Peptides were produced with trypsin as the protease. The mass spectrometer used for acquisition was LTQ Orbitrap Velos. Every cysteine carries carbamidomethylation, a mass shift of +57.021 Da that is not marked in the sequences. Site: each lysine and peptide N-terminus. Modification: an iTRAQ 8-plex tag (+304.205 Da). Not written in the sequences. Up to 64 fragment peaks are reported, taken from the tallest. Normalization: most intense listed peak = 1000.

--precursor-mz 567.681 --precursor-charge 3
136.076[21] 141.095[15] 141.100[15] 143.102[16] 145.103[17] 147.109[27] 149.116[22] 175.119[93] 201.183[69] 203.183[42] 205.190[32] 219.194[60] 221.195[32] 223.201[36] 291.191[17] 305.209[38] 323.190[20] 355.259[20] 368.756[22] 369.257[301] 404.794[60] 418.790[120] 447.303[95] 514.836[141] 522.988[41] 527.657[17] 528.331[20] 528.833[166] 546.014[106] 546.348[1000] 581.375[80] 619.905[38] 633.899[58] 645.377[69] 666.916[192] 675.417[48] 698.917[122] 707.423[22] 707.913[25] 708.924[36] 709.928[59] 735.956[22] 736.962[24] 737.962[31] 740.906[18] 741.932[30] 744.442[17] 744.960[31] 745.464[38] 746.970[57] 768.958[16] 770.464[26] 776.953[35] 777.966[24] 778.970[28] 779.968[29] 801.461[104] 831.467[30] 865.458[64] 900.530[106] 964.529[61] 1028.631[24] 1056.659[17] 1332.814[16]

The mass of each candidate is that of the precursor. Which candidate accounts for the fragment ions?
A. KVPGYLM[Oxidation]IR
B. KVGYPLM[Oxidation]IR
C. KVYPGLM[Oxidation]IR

B, namely KVGYPLM[Oxidation]IR.

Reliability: very strong
Explained peaks:
  136.08 immonium Y
  175.12 y1
  291.19 y5-64^2+
  305.21 intact tag
  323.19 y5^2+
  369.26 b1^2+
  418.79 b2^2+
  447.30 b3^2+
  528.83 b4^2+
  546.35 precursor-64^3+
  581.38 y5-64
  633.90 b6^2+
  645.38 y5
  698.92 b7-17^2+
  707.42 b7^2+
  744.44 y6-64
  801.46 y7-64
  865.46 y7
  900.53 y8-64
  964.53 y8
  1056.66 b4